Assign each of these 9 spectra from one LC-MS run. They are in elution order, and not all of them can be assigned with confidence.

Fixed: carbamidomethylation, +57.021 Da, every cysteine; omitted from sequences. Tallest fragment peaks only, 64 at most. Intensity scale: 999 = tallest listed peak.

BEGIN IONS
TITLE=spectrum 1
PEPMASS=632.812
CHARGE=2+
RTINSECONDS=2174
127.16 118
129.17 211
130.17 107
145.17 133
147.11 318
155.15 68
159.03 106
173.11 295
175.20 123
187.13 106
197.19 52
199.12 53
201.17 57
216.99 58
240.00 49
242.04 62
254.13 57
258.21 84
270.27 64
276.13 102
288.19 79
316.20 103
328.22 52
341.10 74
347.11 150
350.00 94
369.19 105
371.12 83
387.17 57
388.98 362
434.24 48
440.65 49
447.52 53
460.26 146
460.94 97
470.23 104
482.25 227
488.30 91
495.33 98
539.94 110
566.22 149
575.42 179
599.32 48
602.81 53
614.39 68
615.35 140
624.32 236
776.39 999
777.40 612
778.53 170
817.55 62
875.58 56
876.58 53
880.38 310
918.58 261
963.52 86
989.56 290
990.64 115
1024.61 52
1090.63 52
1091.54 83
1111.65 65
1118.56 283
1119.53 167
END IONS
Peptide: DADAERFIAEK (prob. 95%)
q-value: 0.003
Neutral mass: 1263.609 Da
Stretches of unproven order: A4-F7
Explained peaks: y1 +K at 147.11, y2 +E at 276.13, y3 +A at 347.11, y4 +I at 460.26, y8 at 963.52, y8 2+ at 482.25, y9 2+ +D at 539.94, y10 2+ +A at 575.42, b2 +DA at 187.13, b8 at 918.58, b9 +A at 989.56, b9 2+ at 495.33, b10 +E at 1118.56, y1-H2O at 129.17, y2-H2O at 258.21, y7-NH3 at 875.58, a2 at 159.03, a10 at 1090.63, b9 iso1 at 990.64, b10 iso1 at 1119.53

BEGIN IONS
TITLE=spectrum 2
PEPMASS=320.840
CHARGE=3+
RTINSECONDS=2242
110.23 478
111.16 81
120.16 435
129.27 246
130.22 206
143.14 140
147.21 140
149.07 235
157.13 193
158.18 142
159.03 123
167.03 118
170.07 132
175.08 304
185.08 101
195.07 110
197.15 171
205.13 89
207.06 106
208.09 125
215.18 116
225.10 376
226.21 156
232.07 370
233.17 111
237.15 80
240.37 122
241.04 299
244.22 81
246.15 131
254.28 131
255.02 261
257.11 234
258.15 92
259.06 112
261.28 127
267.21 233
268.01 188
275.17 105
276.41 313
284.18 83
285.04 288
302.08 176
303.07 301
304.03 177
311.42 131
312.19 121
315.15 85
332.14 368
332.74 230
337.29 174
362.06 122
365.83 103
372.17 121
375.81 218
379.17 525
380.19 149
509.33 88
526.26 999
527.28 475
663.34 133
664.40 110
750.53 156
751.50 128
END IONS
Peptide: LPSHFFGR (prob. 95%)
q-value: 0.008
Neutral mass: 959.498 Da
Stretches of unproven order: L1-P2
Explained peaks: y1 +R at 175.08, y2 +G at 232.07, y3 +F at 379.17, y4 +F at 526.26, y5 +H at 663.34, y5 2+ at 332.14, y6 2+ +S at 375.81, y1-H2O at 157.13, parent-H2O 3+ at 315.15, imm. H at 110.23, imm. F at 120.16, y3 iso1 at 380.19, y4 iso1 at 527.28

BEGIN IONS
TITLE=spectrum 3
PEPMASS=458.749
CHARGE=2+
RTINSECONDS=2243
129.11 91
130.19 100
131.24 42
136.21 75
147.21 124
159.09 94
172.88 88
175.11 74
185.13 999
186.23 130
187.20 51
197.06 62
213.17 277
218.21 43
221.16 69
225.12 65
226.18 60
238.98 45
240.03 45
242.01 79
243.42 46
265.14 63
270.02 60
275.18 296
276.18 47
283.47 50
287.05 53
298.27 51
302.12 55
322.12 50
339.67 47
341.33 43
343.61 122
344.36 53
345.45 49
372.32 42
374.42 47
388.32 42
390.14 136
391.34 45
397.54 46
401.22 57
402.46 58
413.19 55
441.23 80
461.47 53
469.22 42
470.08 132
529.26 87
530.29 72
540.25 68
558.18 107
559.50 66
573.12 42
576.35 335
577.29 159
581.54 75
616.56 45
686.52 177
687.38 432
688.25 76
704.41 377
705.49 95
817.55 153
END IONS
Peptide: VLQWDGAK (prob. 99%)
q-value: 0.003
Neutral mass: 915.483 Da
Stretches of unproven order: none
Explained peaks: y1 +K at 147.21, y2 +A at 218.21, y3 +G at 275.18, y4 +D at 390.14, y5 +W at 576.35, y6 +Q at 704.41, y7 +L at 817.55, b2 +VL at 213.17, b3 +Q at 341.33, y1-H2O at 129.11, y1-NH3 at 130.19, y4-H2O at 372.32, y6-H2O at 686.52, y6-NH3 at 687.38, a2 at 185.13, imm. W at 159.09, y4 iso1 at 391.34, y5 iso1 at 577.29, y6-NH3 iso1 at 688.25, y6 iso1 at 705.49

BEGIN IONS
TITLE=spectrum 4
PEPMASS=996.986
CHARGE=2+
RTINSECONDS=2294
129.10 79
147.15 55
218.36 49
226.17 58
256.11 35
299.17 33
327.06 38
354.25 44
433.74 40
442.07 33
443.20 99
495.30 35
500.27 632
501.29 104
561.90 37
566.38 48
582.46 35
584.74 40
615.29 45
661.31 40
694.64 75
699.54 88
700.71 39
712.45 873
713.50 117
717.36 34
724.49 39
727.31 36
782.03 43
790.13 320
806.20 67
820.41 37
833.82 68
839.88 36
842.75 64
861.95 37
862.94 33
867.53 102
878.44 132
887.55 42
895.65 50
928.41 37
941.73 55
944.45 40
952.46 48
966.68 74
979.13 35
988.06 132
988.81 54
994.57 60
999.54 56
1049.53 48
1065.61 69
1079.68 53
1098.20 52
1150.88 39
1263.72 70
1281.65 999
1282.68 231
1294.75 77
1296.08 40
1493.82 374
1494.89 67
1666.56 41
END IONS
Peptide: no confident match
Neutral mass: 1991.957 Da

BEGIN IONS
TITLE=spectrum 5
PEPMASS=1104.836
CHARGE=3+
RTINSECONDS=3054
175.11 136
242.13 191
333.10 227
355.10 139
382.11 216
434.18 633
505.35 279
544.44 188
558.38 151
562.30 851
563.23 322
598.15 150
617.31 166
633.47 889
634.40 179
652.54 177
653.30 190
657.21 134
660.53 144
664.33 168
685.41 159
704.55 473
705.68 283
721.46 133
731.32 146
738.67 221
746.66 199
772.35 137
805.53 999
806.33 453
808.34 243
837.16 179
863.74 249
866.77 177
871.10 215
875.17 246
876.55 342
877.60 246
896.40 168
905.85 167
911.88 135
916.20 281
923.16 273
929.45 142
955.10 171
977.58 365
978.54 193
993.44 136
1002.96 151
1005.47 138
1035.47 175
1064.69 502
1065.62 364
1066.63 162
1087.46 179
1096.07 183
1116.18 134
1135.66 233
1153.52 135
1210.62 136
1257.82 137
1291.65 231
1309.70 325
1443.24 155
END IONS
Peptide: none found
Neutral mass: 3311.486 Da

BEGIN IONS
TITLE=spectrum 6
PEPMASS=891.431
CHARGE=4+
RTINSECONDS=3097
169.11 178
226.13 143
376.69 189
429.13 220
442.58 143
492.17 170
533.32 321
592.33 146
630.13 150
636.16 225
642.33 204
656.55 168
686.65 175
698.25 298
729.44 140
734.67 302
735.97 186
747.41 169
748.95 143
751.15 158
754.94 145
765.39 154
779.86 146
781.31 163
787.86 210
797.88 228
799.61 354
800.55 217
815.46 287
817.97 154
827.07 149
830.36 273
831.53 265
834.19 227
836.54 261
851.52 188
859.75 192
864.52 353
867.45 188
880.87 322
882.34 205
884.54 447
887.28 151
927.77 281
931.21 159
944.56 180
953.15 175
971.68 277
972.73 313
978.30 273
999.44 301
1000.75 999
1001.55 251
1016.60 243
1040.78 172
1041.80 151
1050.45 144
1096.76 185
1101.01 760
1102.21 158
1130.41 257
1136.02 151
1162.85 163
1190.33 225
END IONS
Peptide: no confident match
Neutral mass: 3561.695 Da

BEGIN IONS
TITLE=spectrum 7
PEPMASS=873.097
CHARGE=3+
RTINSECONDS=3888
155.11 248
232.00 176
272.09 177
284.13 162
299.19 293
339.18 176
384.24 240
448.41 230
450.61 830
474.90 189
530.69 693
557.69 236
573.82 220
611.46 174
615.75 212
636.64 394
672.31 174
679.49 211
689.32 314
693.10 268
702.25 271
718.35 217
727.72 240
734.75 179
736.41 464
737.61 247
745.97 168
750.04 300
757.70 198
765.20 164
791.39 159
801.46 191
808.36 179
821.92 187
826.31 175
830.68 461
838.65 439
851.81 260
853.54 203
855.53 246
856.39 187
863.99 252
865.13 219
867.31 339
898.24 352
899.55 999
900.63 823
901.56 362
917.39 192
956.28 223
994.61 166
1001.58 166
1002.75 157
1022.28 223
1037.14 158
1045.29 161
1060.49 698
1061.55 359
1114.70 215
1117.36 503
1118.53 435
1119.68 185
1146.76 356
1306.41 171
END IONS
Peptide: none found
Neutral mass: 2616.269 Da

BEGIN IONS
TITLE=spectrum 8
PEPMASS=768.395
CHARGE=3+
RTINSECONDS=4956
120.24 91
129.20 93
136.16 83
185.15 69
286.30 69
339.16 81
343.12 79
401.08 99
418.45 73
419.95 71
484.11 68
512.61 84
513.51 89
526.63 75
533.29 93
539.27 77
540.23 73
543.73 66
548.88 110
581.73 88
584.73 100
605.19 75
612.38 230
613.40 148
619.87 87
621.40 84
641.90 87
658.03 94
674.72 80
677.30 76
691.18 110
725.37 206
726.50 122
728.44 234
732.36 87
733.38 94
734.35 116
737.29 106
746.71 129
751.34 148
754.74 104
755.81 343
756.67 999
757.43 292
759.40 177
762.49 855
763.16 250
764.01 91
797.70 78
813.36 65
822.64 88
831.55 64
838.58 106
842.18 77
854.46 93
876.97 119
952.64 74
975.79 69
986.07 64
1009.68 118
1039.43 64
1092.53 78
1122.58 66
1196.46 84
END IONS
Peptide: VKAAAPEAGDDAVVNGLLSAFCK (prob. 60%)
Neutral mass: 2302.163 Da
Explained peaks: y5 at 612.38, y6 +L at 725.37, y7 +L at 838.58, y7 2+ at 419.95, y9 +NG at 1009.68, b11 2+ at 513.51, b12 2+ +A at 548.88, b16 2+ at 733.38, y1-H2O at 129.20, parent-H2O 3+ at 762.49, imm. F at 120.24, y6 iso1 at 726.50

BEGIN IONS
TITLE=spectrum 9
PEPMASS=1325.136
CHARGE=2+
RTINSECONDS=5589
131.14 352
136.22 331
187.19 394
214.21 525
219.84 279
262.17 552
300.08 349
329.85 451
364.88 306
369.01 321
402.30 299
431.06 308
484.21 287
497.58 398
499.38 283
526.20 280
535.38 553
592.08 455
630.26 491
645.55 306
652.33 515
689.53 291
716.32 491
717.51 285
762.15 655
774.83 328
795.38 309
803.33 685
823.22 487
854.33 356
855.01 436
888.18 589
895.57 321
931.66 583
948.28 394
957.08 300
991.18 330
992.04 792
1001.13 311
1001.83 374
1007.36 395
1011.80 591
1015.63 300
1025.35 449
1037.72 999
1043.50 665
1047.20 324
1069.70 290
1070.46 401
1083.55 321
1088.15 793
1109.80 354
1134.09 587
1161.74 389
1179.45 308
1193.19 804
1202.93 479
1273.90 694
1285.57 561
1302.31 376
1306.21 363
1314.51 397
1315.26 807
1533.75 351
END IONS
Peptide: no confident match
Neutral mass: 2648.257 Da

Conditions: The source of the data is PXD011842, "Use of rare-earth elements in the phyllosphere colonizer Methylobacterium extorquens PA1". The sample originates from Methylorubrum extorquens PA1. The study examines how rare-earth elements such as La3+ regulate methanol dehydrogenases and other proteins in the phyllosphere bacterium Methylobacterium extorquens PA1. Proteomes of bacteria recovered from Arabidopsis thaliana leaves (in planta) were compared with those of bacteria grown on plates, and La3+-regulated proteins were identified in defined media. Conditions of this sample: strain: PA1; material: bacterial cells; setting: in planta (Arabidopsis thaliana phyllosphere). The protease used was trypsin. The instrument was Orbitrap Fusion, and the fragmentation method was HCD. Fragment masses are of low resolution, good to about 0.5 m/z.